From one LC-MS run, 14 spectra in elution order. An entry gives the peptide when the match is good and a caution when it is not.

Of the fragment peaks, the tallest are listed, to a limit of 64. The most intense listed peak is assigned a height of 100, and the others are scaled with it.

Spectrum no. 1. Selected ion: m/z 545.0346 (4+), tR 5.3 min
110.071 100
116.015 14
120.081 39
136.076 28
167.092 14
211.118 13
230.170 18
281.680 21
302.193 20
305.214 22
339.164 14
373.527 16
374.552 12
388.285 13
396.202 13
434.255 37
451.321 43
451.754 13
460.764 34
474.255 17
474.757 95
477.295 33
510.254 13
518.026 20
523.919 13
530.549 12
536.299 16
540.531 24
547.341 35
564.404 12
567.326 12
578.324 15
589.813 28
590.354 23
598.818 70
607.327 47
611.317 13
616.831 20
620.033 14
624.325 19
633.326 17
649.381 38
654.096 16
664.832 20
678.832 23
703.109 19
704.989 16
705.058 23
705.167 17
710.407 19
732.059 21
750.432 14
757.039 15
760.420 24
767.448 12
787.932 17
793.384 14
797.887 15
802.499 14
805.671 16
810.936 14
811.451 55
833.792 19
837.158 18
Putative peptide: (+304.21)-EIYTHFTC(+57.02)ATDT(-18.01)K(+304.21) (confidence 0.45); (+304.21)-EIYTHFTC(+57.02)ATD(-18.01)TK(+304.21) (confidence 0.40)
The site of the modification is ambiguous.
Identified fragments (first sequence): imm(H) (110.071), b5++ (474.757), b7++ (598.818), b4+ (811.451), y1+ (451.321), imm(F) (120.081), y3+ (649.381), b1+ (434.255), b2+ (547.341), imm(Y) (136.076), b7-H2O++ (589.813), precursor-H2O++++ (540.531), b8++ (678.832), cleaved tag (305.214), b3+ (710.407), y4+ (750.432)

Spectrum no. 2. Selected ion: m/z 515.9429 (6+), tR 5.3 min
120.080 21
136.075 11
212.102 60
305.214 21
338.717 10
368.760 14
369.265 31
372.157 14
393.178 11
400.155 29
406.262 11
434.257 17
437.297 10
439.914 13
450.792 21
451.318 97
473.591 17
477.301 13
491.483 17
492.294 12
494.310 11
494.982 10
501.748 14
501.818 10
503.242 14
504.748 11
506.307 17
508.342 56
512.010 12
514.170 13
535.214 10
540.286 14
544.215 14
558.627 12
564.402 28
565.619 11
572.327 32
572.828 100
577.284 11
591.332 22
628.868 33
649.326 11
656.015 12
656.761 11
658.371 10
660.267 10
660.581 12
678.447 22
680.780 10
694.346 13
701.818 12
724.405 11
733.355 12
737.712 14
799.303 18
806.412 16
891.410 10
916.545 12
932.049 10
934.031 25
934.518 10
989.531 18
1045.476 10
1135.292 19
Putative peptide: (+304.21)-K(+304.21)YEDIC(+57.02)PSTHNM(+15.99)DVPNIK(+304.21) at M+1 (confidence 0.45); (+304.21)-K(+304.21)YEDIC(+57.02)PSTHNMDVP(+15.99)NIK(+304.21) at M+1 (confidence 0.10); (+304.21)-K(+304.21)YEDIC(+57.02)P(+15.99)STHNMDVPNIK(+304.21) at M+1 (confidence 0.10)
The site of the modification is ambiguous.
Identified fragments (first sequence): b4++ (572.828), y1+ (451.318), b1++ (369.265), y2+ (564.402), y3+ (678.447), cleaved tag (305.214), b2++ (450.792), b3-H2O++ (506.307), internal-HNM(+15.99)D (514.170), imm(Y) (136.075), y14+++ (649.326)

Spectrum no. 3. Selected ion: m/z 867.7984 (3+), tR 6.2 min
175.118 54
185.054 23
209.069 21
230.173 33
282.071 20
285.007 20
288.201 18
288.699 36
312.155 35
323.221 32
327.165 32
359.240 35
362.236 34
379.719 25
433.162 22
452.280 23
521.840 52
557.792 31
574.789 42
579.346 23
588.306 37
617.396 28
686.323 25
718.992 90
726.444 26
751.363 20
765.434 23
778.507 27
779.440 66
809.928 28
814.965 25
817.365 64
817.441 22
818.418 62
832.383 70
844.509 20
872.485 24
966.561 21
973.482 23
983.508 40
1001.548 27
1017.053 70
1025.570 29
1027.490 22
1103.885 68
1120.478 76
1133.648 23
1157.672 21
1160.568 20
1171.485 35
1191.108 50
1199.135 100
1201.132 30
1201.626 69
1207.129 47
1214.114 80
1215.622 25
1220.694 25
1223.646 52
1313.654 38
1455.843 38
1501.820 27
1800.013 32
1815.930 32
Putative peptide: (+304.21)-SK(+304.21)FADLSEAANRN(+0.98)NDALR (confidence 0.80)
Identified fragments: b9++ (779.440), y1+ (175.118), b4++ (521.840), y5+ (588.306), y3+ (359.240), y6-NH3+ (686.323), b10++ (814.965), b5++ (579.346), y8+ (973.482), y9-NH3+ (1027.490), b5+ (1157.672), y2+ (288.201)

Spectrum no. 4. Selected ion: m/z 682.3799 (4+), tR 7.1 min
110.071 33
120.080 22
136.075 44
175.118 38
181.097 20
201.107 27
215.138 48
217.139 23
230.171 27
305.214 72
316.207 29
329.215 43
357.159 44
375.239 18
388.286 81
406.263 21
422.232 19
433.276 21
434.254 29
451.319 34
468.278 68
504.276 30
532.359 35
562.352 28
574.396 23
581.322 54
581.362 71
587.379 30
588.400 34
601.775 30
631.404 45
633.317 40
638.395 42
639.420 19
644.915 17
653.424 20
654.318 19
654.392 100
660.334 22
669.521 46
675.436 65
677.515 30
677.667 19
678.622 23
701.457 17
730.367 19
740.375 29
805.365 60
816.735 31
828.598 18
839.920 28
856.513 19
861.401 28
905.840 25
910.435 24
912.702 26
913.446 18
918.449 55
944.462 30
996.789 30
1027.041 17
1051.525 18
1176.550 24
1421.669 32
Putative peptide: ELK(+304.21)PTK(+304.21)PMQFLGDEETVR (confidence 0.90)
Theoretical neutral mass: 2725.4970 Da
Mass error: -2.4 ppm
Matched intensity: 31%
Protein's organism: Homo sapiens
Identified fragments: cleaved tag (305.214), b3+ (675.436), y7+ (805.365), y8+ (918.449), a2+ (215.138), internal-K(+304.21)PT (631.404), internal-PMQ (357.159), b3-H2O++ (329.215), y5+ (633.317), y1+ (175.118), y12+ (1421.669), y4+ (504.276), y10-NH3+ (1176.550), imm(F) (120.080), b6++ (653.424), b5-NH3+ (856.513)

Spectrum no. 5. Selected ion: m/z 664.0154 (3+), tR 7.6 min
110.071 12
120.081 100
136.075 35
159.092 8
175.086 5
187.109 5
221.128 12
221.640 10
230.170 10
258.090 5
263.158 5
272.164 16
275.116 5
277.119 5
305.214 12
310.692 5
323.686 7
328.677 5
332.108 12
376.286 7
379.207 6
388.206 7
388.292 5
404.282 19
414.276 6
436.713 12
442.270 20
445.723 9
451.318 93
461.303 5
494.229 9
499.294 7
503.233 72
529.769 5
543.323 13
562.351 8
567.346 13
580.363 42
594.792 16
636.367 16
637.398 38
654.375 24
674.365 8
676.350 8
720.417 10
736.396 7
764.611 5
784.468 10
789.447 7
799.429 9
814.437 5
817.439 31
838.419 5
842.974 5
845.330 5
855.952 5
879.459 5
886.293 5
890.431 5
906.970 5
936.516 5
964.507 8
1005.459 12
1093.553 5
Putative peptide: (+304.21)-VYSYFEC(+57.02)REK(+304.21) at M+1 (confidence 0.99)
Theoretical neutral mass: 1988.0323 Da
Matched intensity: 50%
Protein's organism: Homo sapiens
Identified fragments: imm(F) (120.081), y1+ (451.318), y2+ (580.363), imm(Y) (136.075), b4+ (817.439), b3+ (654.375), b1+ (404.282), b3-H2O+ (636.367), b2+ (567.346), cleaved tag (305.214), b4-H2O+ (799.429), y2-H2O+ (562.351), b5+ (964.507), a4+ (789.447), a1+ (376.286), a5+ (936.516), b6+ (1093.553), y4-NH3+ (879.459), internal-FE (277.119)

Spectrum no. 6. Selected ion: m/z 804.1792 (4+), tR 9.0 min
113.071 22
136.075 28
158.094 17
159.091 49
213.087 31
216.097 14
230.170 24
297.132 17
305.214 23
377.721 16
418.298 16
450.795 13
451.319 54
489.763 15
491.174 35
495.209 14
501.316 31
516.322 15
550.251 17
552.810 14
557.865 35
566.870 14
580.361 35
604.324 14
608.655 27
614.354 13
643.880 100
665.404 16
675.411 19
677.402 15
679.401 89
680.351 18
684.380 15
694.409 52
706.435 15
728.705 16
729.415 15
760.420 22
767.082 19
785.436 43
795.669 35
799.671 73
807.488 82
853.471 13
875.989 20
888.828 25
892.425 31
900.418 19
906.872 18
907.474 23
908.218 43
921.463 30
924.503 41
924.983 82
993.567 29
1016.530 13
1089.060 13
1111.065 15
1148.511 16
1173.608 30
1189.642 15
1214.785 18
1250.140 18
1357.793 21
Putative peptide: (+304.21)-K(+304.21)YTLGDAPDYDRSQ(+0.98)WLNEK(+304.21) at M+1 (confidence 0.75); (+304.21)-K(+304.21)YTLGDAPDYDRSQWLNEK(+304.21) at M+2 (confidence 0.15)
The extra dalton could be deamidation or an isotope peak.
Protein's organism: Homo sapiens
Identified fragments (first sequence): b6++ (643.880), b7++ (679.401), y4+ (807.488), precursor-NH3++++ (799.671), y1+ (451.319), y3+ (694.409), imm(W) (159.091), b9++ (785.436), y2+ (580.361), b4++ (557.865), internal-PDYD (491.174), internal-PD (213.087), b3++ (501.316), b18+++ (921.463), y5+ (993.567), imm(Y) (136.075), cleaved tag (305.214), b7+ (1357.793), b2++ (450.795)

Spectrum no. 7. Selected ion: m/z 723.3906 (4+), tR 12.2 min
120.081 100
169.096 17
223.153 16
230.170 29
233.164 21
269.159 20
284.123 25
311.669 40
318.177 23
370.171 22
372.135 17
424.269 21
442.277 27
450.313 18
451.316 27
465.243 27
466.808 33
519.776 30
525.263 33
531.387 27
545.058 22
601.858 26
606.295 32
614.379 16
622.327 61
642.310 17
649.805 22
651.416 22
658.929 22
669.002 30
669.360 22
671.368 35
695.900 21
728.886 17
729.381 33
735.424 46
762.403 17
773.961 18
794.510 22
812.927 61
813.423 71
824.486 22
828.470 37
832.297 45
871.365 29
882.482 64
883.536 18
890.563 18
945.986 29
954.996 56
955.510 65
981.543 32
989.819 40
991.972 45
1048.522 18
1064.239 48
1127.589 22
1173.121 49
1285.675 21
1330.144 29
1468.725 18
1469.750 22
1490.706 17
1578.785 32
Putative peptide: unassigned

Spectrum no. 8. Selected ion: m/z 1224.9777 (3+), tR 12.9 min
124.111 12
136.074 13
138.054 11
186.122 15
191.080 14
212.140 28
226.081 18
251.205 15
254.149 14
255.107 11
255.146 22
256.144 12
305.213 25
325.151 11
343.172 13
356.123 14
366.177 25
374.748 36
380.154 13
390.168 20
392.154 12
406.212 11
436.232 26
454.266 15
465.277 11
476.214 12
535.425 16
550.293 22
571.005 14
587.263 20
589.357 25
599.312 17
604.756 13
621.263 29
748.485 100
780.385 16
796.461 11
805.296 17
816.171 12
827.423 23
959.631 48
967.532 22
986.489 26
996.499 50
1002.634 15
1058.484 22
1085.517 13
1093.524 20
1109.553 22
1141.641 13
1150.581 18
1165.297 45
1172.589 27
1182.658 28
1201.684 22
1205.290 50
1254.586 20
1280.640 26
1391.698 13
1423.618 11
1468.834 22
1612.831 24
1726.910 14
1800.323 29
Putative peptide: (+304.21)-SQMEFSISALSIQEPSNGTAASEPRPLSK(+304.21) at M+2 (confidence 0.35); (+304.21)-SQMEFSISALSIQEPSN(+0.98)GTAASEPRPLSK(+304.21) at M+1 (confidence 0.10)
The extra dalton could be deamidation or an isotope peak.
Identified fragments (first sequence): y4+ (748.485), y4++ (374.748), cleaved tag (305.213), b7-H2O+ (1109.553), b4+ (780.385), b13+ (1726.910)

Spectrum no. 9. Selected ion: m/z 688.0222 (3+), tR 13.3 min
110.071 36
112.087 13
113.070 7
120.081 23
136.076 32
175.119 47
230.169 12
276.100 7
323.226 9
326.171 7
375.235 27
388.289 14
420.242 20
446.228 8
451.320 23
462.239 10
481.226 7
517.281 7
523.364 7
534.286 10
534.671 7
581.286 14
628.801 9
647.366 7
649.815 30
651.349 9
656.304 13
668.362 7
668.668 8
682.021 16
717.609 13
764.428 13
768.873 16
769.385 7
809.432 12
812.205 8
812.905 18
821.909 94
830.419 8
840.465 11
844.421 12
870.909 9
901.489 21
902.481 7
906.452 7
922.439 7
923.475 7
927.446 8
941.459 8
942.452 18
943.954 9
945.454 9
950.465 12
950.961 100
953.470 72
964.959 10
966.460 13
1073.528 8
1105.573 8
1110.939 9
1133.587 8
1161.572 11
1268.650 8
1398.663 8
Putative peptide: (+304.21)-DNLSYIEHIFEISR, carrying a sodium ion in place of a proton (+21.982 Da) at an undetermined site (confidence 0.90)
Protein's organism: Homo sapiens
Identified fragments: y13++ (821.909), y1+ (175.119), imm(H) (110.071), imm(Y) (136.076), b8++ (649.815), y3+ (375.235), imm(F) (120.081), y7+ (901.489), b1+ (420.242), y13-H2O++ (812.905), precursor-H2O+++ (682.021), y6+ (764.428), imm(R-NH3) (112.087), b11++ (844.421), b7+ (1161.572), b2+ (534.286), y5+ (651.349), y11-NH3+ (1398.663), b3+ (647.366), y5++ (326.171)

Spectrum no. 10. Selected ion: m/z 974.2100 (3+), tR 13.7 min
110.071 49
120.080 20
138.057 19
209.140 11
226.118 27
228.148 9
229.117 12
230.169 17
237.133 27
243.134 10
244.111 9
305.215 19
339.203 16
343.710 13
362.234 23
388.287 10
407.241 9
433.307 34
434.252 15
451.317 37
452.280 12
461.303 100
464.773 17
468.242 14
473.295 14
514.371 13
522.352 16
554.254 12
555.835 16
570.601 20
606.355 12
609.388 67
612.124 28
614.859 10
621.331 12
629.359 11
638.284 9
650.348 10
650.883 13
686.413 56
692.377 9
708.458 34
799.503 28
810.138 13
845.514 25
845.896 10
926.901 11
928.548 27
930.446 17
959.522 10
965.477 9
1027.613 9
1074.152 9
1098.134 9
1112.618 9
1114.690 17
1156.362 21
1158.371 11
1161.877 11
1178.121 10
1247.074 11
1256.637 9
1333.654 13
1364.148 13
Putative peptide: (+304.21)-GVPQIEVTFDIDAN(+0.98)GIVHVSAK(+304.21) at M+2 (confidence 0.90)
Theoretical neutral mass: 2917.6046 Da
Matched intensity: 60%
Protein's organism: Homo sapiens
Identified fragments: b2+ (461.303), y3+ (609.388), b4+ (686.413), imm(H) (110.071), y1+ (451.317), y4+ (708.458), a2+ (433.307), b5+ (799.503), internal-PQ (226.118), internal-VH (237.133), b6+ (928.548), y5+ (845.514), b1+ (362.234), imm(F) (120.080), cleaved tag (305.215), y8+ (1114.690), y2+ (522.352), internal-PQI (339.203), internal-PQIE (468.242), y10++ (650.883), internal-EV (229.117), y9-H2O++ (606.355), internal-VH-CO (209.140), internal-IE (243.134), internal-GIVH (407.241), b7+ (1027.613)

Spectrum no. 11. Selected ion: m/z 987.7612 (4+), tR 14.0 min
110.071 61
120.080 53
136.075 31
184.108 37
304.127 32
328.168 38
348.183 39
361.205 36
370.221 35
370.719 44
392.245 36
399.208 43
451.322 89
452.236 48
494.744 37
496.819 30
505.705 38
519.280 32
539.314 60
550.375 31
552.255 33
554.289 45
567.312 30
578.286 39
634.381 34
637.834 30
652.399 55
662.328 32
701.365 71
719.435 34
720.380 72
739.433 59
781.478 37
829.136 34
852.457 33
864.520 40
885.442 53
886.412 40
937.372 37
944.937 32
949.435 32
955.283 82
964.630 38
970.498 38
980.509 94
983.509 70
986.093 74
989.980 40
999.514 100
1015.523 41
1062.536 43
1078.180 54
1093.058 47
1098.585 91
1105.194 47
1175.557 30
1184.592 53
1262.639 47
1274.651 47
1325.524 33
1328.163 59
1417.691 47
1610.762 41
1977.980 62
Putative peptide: (+304.21)-SFISMEVPVMVVN(+0.98)GK(+304.21)DDMHDVEDELAK(+304.21) (confidence 0.65)
Identified fragments: b6+ (999.514), b7+ (1098.585), y1+ (451.322), internal-N(+0.98)GK(+304.21)D (720.380), precursor-NH3++++ (983.509), imm(H) (110.071), b2+ (539.314), b4+ (739.433), b3+ (652.399), y18+++ (885.442), imm(F) (120.080), b24+++ (1105.194), internal-PVM (328.168), b1+ (392.245), b3-H2O+ (634.381), b5-H2O+ (852.457)

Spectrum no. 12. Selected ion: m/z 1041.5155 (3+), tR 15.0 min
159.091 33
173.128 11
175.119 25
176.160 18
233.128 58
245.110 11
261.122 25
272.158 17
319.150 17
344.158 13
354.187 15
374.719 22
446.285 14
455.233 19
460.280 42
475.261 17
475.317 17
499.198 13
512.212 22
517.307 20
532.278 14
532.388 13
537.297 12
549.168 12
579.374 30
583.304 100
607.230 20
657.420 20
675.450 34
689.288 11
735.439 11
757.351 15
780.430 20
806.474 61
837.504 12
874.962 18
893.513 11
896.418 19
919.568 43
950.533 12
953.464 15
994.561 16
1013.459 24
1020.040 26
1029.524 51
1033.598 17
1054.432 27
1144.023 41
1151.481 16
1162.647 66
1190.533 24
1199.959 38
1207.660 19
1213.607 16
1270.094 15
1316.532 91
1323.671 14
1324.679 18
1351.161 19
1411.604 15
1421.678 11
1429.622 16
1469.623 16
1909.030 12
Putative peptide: (+304.21)-AVTVMIGGEPYTLGLFDTAGQEDYDR (confidence 0.90)
Theoretical neutral mass: 3121.5239 Da
Mass error: +0.3 ppm
Matched intensity: 30%
Protein's organism: Homo sapiens
Termini: one end was not made by the enzyme
Identified fragments: y11+ (1316.532), b9+ (1162.647), b5+ (806.474), b6+ (919.568), y9+ (1054.432), y1+ (175.119), b4-H2O+ (657.420), b2+ (475.317), b8+ (1033.598), internal-TLG (272.158), y13-NH3+ (1469.623), y12+ (1429.622), y10-H2O+ (1151.481), y12-H2O+ (1411.604), internal-PYTLG (532.278)

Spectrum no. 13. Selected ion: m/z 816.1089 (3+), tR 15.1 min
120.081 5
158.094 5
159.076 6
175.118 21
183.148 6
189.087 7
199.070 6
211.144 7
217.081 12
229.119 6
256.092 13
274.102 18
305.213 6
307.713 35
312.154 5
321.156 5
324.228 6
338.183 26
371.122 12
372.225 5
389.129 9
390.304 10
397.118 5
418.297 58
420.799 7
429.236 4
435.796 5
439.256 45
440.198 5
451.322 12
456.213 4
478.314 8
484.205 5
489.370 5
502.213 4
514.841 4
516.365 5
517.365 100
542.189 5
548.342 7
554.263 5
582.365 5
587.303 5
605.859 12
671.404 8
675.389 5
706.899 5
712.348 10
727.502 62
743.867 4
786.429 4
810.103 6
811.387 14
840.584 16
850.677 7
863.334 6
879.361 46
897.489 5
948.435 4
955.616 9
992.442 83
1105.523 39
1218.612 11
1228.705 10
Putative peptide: (+304.21)-LVPLLDTGDIIID(-18.01)GGNSEYR (confidence 0.60); (+304.21)-LVPLLDTGDIIIDGGNS(-18.01)EYR (confidence 0.15); (+304.21)-LVPLLDTGDIIIDGGNSE(-18.01)YR (confidence 0.10)
The site of the modification is ambiguous.
Protein's organism: Homo sapiens
Identified fragments (first sequence): b2+ (517.365), y9+ (992.442), b4+ (727.502), b1+ (418.297), y8+ (879.361), internal-PLLD (439.256), y10+ (1105.523), y2+ (338.183), y1+ (175.118), internal-DTG (274.102), b5+ (840.584), internal-DTG-H2O (256.092), internal-DT (217.081), y11+ (1218.612), b9+ (1228.705), a1+ (390.304), b6+ (955.616), internal-DTGD (389.129), internal-DT-CO (189.087), internal-PL (211.144), precursor-H2O+++ (810.103), internal-DT-H2O (199.070), internal-LD (229.119), internal-PLL (324.228), internal-PL-CO (183.148), cleaved tag (305.213), internal-TG (159.076), y1-NH3+ (158.094), y2-NH3+ (321.156), y4+ (554.263), a2+ (489.370)

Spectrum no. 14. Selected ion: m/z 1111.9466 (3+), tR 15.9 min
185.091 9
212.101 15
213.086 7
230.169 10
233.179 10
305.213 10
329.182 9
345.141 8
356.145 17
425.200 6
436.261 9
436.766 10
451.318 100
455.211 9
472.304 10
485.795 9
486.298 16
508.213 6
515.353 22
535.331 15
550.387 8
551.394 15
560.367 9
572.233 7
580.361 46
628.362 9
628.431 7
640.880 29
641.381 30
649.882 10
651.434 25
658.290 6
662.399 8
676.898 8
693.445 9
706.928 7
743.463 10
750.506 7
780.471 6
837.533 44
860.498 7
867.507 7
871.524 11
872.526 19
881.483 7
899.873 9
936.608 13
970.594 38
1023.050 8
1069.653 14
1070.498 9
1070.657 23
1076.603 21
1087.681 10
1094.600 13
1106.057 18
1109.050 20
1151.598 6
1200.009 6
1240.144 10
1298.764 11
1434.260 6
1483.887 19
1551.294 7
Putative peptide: (+304.21)-PLIDQVVQTALSETQDPEEVSVTVK(+304.21) (confidence 0.99)
Theoretical neutral mass: 3332.8212 Da
Mass error: -1.0 ppm
Matched intensity: 39%
Protein's organism: Homo sapiens
Identified fragments: y1+ (451.318), y5+ (837.533), b6+ (970.594), y3+ (651.434), b2+ (515.353), internal-PEE (356.145), b7+ (1069.653), y6+ (936.608), b5+ (871.524), b9+ (1298.764), b4+ (743.463), cleaved tag (305.213), internal-VQT (329.182), internal-PEEV (455.211), y2+ (550.387), internal-TQD (345.141), b3+ (628.431), y4+ (750.506)

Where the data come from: This sample is of Homo sapiens origin. The sample: run type: fraction series; material: spinal cord tissue; extract: high-pH reversed-phase peptide fraction; fraction: 87. Digest: trypsin. Mass spectrometer: Orbitrap Astral. Fragmentation method: HCD.